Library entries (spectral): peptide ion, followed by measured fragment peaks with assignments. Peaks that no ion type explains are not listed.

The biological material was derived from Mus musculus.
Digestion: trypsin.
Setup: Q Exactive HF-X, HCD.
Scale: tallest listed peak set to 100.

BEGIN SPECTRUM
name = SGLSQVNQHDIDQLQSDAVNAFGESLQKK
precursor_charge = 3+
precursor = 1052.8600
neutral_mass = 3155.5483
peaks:
1121.594:100 "y10";
1493.757:55 "y14";
936.514:51 "y8";
789.447:50 "y7";
1294.604:48 "b12";
1406.690:41 "y25²⁺";
1220.659:41 "y11";
1047.180:40 "prec-NH3³⁺";
1535.746:35 "b14";
357.177:34 "IDQ internal";
1291.704:29 "y12";
711.833:26 "b13²⁺";
603.382:23 "y5";
1621.813:21 "y15";
933.434:21 "b17²⁺";
458.224:19 "ESLQ internal";
258.144:15 "b3";
572.307:15 "b6";
1604.801:14 "y15-NH3";
345.178:13 "b4";
832.402:13 "b15²⁺";
473.235:12 "b5";
329.181:12 "LSQ internal";
455.224:11 "b5-H2O";
1663.801:11 "b15";
275.208:11 "y2";
327.166:11 "b4-H2O"
END SPECTRUM
Match probability: 99%